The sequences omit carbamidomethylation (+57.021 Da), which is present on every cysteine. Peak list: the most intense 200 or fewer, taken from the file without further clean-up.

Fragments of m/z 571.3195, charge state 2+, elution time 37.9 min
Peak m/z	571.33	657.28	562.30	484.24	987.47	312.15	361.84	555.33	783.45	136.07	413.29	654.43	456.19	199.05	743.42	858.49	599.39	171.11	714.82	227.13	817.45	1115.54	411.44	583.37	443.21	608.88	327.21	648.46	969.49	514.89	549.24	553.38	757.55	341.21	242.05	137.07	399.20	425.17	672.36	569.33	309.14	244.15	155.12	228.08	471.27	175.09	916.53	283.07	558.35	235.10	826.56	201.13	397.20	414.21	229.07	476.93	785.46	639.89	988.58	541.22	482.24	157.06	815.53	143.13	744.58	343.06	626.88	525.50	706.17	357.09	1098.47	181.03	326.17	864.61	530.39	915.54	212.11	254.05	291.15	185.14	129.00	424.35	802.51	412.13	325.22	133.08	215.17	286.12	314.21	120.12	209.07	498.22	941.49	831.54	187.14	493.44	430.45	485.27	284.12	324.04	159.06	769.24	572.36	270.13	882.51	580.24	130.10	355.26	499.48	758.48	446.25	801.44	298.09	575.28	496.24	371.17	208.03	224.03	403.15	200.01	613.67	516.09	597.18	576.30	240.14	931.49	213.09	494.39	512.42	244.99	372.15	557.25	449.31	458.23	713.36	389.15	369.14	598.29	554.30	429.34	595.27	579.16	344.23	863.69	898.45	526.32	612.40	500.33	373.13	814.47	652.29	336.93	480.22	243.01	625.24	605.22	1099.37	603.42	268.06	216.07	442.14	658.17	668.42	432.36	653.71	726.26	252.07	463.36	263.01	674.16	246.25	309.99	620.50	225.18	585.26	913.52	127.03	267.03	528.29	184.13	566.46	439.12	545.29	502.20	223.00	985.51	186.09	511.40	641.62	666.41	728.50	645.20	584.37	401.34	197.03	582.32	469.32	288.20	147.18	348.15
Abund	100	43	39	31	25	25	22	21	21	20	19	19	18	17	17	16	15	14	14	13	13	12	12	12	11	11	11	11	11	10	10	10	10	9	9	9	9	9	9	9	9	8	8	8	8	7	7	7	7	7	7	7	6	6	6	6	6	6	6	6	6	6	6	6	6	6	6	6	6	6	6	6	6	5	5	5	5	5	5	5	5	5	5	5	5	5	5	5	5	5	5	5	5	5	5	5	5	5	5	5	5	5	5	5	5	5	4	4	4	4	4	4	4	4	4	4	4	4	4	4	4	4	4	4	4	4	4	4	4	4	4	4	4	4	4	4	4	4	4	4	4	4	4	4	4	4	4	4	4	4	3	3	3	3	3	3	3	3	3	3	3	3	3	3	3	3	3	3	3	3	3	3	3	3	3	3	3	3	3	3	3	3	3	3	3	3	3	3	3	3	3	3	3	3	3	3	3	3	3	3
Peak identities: 155.12 [y1 +K[Label:13C(6)15N(2)]], 341.21 [y3 +VS], 456.19 [y4 +D], 555.33 [y5 +V], 654.43 [y6 +V], 817.45 [y7 +Y], 916.53 [y8 +V], 325.22 [b3 +QPV], 801.44 [b7], 987.47 [b9 +VS], 209.07 [b2-NH3], 471.27 [b4-NH3], 668.42 [b6-H2O], 783.45 [b7-H2O], 882.51 [b8-H2O], 969.49 [b9-H2O], 562.30 [prec-H2O^2+], 136.07 [imm Y], 988.58 [b9 isotope]
Matches:
- QPVYVVDVSK[Label:13C(6)15N(2)] - near certain, 99%
PTMs: a heavy SILAC label on K10
Monoisotopic mass: 1140.6270 Da
Precursor mass error: -2.3 ppm
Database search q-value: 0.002
Protein's organism: Homo sapiens
Measured neutral mass: 1140.624 Da
Residues the ladder does not order: Q1-P2, V8-S9

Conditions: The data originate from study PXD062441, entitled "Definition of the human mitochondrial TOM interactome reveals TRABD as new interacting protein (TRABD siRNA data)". This sample is of Homo sapiens origin. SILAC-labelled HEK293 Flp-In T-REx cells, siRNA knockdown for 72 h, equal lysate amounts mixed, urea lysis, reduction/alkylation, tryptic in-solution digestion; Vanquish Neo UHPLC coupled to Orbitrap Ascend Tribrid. The sample: strain: HEK293 Flp-In T-REx; material: whole cell lysate; medium: SILAC DMEM high glucose with 10% dialyzed FBS; time: 72 h after siRNA transfection; silac mix: TRABD siRNA versus non-targeting siRNA. Enzyme used for proteolysis: trypsin. MS2 spectra: HCD, acquired on Orbitrap Ascend. Fragment masses are of low resolution, good to about 0.5 m/z.